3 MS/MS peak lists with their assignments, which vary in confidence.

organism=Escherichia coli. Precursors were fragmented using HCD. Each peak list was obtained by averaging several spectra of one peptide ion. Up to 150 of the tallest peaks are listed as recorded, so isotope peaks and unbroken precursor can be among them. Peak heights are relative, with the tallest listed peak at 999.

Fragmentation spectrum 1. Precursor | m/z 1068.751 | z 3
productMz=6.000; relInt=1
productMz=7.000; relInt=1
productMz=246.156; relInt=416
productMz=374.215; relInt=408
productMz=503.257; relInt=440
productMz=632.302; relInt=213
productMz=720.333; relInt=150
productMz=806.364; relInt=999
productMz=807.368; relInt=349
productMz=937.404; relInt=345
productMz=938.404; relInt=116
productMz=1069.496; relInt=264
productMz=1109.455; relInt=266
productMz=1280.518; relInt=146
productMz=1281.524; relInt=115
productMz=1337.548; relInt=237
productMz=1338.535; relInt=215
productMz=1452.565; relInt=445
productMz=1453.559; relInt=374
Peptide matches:
1. NASNDGSEGMLGAGTGM[+15.9949]DAN[+0.9840]GGNGN[+0.9840]MSSEEQAR - speculative
2. NASNDGSEGM[+15.9949]LGAGTGMDAN[+0.9840]GGNGN[+0.9840]MSSEEQAR - speculative
3. NASNDGSEGM[+15.9949]LGAGTGMDAN[+0.9840]GGN[+0.9840]GNMSSEEQAR - speculative
4. N[+0.9840]ASNDGSEGM[+15.9949]LGAGTGMDANGGNGN[+0.9840]MSSEEQAR - speculative
Assigned peaks, taking the likeliest candidate:
mz,ion
246.156,y2+
374.215,y3+
503.257,y4+
632.302,y5+
806.364,y7+
937.404,y8+
1109.455,y10+
1280.518,y12+
1337.548,y13+
1452.565,y14+
807.368,y7+ isotope
938.404,y8+ isotope
1281.524,y12+ isotope
1338.535,y13+ isotope
1453.559,y14+ isotope

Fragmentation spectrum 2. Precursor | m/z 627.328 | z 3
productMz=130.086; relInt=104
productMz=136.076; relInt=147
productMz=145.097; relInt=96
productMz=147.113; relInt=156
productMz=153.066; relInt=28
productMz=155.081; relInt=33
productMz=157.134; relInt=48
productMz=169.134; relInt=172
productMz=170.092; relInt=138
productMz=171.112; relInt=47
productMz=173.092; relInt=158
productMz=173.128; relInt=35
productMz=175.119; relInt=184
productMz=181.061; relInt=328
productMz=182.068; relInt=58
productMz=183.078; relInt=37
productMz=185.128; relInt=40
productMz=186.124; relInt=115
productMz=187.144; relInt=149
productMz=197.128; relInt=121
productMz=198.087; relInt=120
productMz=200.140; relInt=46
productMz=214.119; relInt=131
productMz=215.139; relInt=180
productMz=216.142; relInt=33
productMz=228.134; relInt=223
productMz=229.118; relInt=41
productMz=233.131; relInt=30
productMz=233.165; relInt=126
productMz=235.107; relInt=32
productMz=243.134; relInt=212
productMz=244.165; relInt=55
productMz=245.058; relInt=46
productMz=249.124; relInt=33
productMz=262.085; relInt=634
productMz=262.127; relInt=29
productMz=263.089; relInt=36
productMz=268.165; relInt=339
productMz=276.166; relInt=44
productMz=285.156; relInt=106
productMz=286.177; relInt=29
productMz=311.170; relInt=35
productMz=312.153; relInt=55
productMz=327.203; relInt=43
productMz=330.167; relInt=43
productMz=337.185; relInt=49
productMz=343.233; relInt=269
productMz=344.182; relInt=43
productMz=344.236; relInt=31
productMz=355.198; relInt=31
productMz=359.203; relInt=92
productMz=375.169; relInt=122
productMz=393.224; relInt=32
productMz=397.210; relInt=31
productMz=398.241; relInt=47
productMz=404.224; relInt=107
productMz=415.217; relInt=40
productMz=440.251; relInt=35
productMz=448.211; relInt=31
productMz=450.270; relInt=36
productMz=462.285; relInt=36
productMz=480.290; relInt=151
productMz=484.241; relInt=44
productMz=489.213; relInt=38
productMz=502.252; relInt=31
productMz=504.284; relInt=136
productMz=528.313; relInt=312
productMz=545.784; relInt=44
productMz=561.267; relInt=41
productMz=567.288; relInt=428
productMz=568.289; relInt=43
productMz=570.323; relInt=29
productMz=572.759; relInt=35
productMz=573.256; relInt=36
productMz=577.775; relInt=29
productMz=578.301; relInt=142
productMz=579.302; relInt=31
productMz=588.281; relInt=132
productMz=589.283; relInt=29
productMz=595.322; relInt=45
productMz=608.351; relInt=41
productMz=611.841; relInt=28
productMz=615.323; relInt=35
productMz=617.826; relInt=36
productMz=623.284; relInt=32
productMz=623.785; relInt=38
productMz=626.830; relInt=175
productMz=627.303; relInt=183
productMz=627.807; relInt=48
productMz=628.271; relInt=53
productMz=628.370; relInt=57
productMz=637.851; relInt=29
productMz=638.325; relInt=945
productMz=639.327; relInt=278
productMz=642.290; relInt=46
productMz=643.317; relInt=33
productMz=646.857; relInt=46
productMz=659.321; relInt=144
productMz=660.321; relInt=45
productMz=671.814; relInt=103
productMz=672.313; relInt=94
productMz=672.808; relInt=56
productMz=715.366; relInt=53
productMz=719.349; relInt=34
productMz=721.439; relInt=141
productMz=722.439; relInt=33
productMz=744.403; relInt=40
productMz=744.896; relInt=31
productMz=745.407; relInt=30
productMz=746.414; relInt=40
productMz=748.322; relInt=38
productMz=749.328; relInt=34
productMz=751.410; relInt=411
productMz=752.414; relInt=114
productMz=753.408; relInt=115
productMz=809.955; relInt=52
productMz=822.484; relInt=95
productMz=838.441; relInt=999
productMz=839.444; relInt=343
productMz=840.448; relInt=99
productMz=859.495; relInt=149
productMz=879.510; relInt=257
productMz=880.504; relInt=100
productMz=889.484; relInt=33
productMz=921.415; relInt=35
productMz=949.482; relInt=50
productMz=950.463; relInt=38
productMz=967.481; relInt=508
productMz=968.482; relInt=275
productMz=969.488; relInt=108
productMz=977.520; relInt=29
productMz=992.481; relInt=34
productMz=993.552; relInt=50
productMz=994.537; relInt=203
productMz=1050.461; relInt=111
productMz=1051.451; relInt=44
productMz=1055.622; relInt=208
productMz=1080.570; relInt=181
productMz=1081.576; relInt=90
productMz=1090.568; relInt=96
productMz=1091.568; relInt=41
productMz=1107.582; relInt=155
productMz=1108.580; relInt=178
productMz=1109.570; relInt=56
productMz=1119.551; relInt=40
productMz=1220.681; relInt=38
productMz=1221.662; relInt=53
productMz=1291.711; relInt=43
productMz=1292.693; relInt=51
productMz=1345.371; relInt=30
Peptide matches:
1. NM[+15.9949]INVALNN[+0.9840]GTLQHPVK - good
2. NM[+15.9949]INVALN[+0.9840]NGTLQHPVK - speculative
Calculated mass: 1878.9622 Da | From protein: Small ribosomal subunit protein uS5 (rpsE, P0A7W1)
Assigned peaks, taking the likeliest candidate:
mz,ion
147.113,y1+
343.233,y3+
480.290,y4+
608.351,y5+
721.439,y6+
822.484,y7+
879.510,y8+
440.251,y8++
994.537,y9+
1108.580,y10+
1221.662,y11+
1292.693,y12+
646.857,y12++
753.408,y14++
809.955,y15++
262.085,b2+
375.169,b3+
489.213,b4+
588.281,b5+
659.321,b6+
130.086,y1-NH3+
462.285,y4-H2O+
977.520,y9-NH3+
1090.568,y10-H2O+
545.784,y10-H2O++
637.851,y12-H2O++
744.403,y14-H2O++
198.087,b2-CH4SO+
245.058,b2-NH3+
311.170,b3-CH4SO+
595.322,b6-CH4SO+
642.290,b6-NH3+
285.156,internal NVA
327.203,internal INV
398.241,internal INVA
263.089,b2+ isotope
344.236,y3+ isotope
589.283,b5+ isotope
660.321,b6+ isotope
722.439,y6+ isotope
744.896,y14-H2O++ isotope
745.407,y14-H2O++ 2nd isotope
880.504,y8+ isotope
1091.568,y10-H2O+ isotope
1109.570,y10+ isotope

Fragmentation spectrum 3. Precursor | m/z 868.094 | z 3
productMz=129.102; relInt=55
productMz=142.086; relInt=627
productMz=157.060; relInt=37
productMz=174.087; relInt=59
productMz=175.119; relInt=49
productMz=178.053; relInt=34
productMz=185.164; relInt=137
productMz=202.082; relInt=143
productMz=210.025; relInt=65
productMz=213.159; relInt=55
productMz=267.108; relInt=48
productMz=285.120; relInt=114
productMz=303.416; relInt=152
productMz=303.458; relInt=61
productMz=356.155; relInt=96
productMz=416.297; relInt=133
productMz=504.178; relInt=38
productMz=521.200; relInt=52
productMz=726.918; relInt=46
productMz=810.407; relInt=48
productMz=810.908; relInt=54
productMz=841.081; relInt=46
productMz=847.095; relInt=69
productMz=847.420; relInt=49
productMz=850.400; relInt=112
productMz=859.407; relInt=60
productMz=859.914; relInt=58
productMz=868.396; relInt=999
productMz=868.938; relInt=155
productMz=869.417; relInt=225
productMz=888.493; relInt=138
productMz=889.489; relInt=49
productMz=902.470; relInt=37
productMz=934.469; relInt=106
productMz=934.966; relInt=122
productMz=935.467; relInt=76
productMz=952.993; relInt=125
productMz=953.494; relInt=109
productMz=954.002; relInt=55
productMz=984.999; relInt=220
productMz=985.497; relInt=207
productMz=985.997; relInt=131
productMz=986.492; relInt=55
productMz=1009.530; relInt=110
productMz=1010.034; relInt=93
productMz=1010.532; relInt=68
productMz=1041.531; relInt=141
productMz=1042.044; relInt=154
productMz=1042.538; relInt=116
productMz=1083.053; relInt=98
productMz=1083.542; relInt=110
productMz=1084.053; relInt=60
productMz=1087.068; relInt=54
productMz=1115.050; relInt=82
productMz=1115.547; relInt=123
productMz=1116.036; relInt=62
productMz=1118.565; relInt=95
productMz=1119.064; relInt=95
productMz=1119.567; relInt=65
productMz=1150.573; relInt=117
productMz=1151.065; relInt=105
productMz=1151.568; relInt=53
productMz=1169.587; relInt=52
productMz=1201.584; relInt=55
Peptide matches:
1. NSTAM[+15.9949]LTTFNEVNM[+15.9949]KPIM[+15.9949]DLRK - good
Calculated mass: 2601.2601 Da | From protein: Dihydrolipoyllysine-residue succinyltransferase component of 2-oxoglutarate dehydrogenase complex (sucB, P0AFG6)
Assigned peaks:
mz,ion
416.297,y3+
888.493,y7+
810.407,y13++
934.469,y15++
984.999,y16++
1041.531,y17++
1115.050,y18++
202.082,b2+
521.200,b5+
129.102,y1-H2O+
902.470,y15-CH4SO++
952.993,y16-CH4SO++
1009.530,y17-CH4SO++
1083.053,y18-CH4SO++
285.120,b3-H2O+
356.155,b4-H2O+
504.178,b5-NH3+
174.087,a2+
810.908,y13++ isotope
889.489,y7+ isotope
934.966,y15++ isotope
935.467,y15++ 2nd isotope
953.494,y16-CH4SO++ isotope
954.002,y16-CH4SO++ 2nd isotope
985.497,y16++ isotope
985.997,y16++ 2nd isotope
986.492,y16++ 3rd isotope
1010.034,y17-CH4SO++ isotope
1010.532,y17-CH4SO++ 2nd isotope
1042.044,y17++ isotope
1042.538,y17++ 2nd isotope
1083.542,y18-CH4SO++ isotope
1084.053,y18-CH4SO++ 2nd isotope
1115.547,y18++ isotope
1116.036,y18++ 2nd isotope